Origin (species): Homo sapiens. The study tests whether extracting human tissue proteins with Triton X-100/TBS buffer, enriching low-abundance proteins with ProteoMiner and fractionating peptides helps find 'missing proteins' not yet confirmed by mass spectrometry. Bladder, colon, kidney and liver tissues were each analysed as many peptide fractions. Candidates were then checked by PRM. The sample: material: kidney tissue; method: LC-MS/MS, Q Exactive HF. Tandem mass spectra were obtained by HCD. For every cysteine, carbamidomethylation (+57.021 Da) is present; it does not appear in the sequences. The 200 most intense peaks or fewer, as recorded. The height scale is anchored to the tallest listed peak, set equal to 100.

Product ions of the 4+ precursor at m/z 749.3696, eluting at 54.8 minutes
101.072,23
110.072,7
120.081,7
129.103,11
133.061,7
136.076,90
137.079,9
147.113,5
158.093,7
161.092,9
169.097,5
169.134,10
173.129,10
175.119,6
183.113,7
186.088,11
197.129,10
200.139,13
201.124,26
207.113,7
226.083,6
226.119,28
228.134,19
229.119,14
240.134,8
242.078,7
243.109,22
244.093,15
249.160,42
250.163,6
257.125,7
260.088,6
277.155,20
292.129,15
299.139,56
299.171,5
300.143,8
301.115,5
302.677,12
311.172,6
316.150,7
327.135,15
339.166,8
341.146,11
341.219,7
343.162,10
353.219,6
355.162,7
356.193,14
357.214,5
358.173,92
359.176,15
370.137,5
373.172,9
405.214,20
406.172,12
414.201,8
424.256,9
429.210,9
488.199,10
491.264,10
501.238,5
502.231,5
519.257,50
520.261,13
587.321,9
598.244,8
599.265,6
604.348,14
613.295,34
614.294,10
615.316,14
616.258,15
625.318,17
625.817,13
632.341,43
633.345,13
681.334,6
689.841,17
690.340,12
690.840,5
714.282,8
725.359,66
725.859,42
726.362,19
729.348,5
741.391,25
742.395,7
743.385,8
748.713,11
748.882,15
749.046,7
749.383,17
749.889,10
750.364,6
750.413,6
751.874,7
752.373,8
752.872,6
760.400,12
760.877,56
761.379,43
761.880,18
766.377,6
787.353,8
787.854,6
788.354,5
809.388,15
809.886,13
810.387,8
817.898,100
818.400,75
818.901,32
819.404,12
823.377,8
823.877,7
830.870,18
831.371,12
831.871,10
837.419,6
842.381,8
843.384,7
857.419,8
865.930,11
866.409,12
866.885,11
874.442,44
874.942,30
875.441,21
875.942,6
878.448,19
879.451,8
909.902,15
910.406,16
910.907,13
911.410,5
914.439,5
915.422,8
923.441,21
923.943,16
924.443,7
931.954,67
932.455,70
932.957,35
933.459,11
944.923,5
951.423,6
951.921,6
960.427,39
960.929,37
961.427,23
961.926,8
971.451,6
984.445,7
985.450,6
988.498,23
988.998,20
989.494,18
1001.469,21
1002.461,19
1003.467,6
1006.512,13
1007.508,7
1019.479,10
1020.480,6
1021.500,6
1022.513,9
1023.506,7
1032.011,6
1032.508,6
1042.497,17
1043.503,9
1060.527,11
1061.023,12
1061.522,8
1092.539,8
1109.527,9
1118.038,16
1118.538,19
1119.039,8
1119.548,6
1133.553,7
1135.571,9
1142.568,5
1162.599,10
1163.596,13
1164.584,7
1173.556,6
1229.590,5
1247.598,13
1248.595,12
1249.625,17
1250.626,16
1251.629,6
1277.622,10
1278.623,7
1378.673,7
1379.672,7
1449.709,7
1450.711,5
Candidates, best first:
* IYQNIQDGSLDLNAAESGVQHKPSAPQGG: 99%
Mods: none | Elemental formula: C127H200N38O46 | Mass error: +0.5 ppm | Source protein: Ras-related protein Rab-14 (RAB14, P61106) | Protein positions: 172-200 | Order not fixed by the main ion series: I1-Y2, G18-V19, P23-S24, P26-Q27
Marked peaks:
133.061,y(2) +GG
358.173,y(4) +PQ
429.210,y(5) +A
613.295,y(7) +PS
741.391,y(8) +K
878.448,y(9) +H
1006.512,y(10) +Q
1162.599,y(12) +GV
1249.625,y(13) +S
625.318,y(13)²⁺
1378.673,y(14) +E
689.841,y(14)²⁺
1449.709,y(15) +A
725.359,y(15)²⁺
760.877,y(16)²⁺ +A
817.898,y(17)²⁺ +N
874.442,y(18)²⁺ +L
931.954,y(19)²⁺ +D
988.498,y(20)²⁺ +L
1032.011,y(21)²⁺ +S
1060.527,y(22)²⁺ +G
1118.038,y(23)²⁺ +D
277.155,b(2) +IY
405.214,b(3) +Q
519.257,b(4) +N
632.341,b(5) +I
760.400,b(6) +Q
1019.479,b(9) +DGS
1247.598,b(11) +LD
243.109,y(3)-H2O
244.093,y(3)-NH3
341.146,y(4)-NH3
681.334,y(14)-NH3²⁺
751.874,y(16)-H2O²⁺
809.388,y(17)-NH3²⁺
865.930,y(18)-NH3²⁺
923.441,y(19)-NH3²⁺
1109.527,y(23)-NH3²⁺
1173.556,y(24)-NH3²⁺
502.231,b(4)-NH3
615.316,b(5)-NH3
857.419,b(7)-H2O
914.439,b(8)-H2O
915.422,b(8)-NH3
1001.469,b(9)-H2O
1229.590,b(11)-H2O
249.160,a(2)
491.264,a(4)
604.348,a(5)
158.093,internal-NA-CO
169.097,internal-AP
173.129,internal-SL-CO
183.113,internal-SL-H2O
186.088,internal-NA
200.139,internal-NI-CO
201.124,internal-SL
226.119,internal-PQ
228.134,internal-NI
229.119,internal-LD
242.078,internal-DGS-H2O
257.125,internal-NAA
260.088,internal-DGS
292.129,internal-YQ
299.171,internal-LNA
301.115,internal-QDG
316.150,internal-SLD
343.162,internal-DLN
356.193,internal-QNI
373.172,internal-DGSL
406.172,internal-YQN
414.201,internal-IQDG
101.072,immonium Q
110.072,immonium H
136.076,immonium Y
137.079,immonium Y M+1
250.163,a(2) M+1
359.176,y(4) M+1
520.261,b(4) M+1
614.294,y(7) M+1
625.817,y(13)²⁺ M+1
633.345,b(5) M+1
690.340,y(14)²⁺ M+1
690.840,y(14)²⁺ M+2
725.859,y(15)²⁺ M+1
726.362,y(15)²⁺ M+2
742.395,y(8) M+1
752.373,y(16)-H2O²⁺ M+1
752.872,y(16)-H2O²⁺ M+2
761.379,y(16)²⁺ M+1
761.880,y(16)²⁺ M+2
809.886,y(17)-NH3²⁺ M+1
810.387,y(17)-NH3²⁺ M+2
818.400,y(17)²⁺ M+1
818.901,y(17)²⁺ M+2
819.404,y(17)²⁺ M+3
874.942,y(18)²⁺ M+1
875.441,y(18)²⁺ M+2
875.942,y(18)²⁺ M+3
879.451,y(9) M+1
923.943,y(19)-NH3²⁺ M+1
924.443,y(19)-NH3²⁺ M+2
932.455,y(19)²⁺ M+1
932.957,y(19)²⁺ M+2
933.459,y(19)²⁺ M+3
988.998,y(20)²⁺ M+1
989.494,y(20)²⁺ M+2
1007.508,y(10) M+1
1020.480,b(9) M+1
1032.508,y(21)²⁺ M+1
1061.023,y(22)²⁺ M+1
1061.522,y(22)²⁺ M+2
1118.538,y(23)²⁺ M+1
1119.039,y(23)²⁺ M+2
1119.548,y(23)²⁺ M+3
1163.596,y(12) M+1
1248.595,b(11) M+1
1250.626,y(13) M+1
1251.629,y(13) M+2
1379.672,y(14) M+1
1450.711,y(15) M+1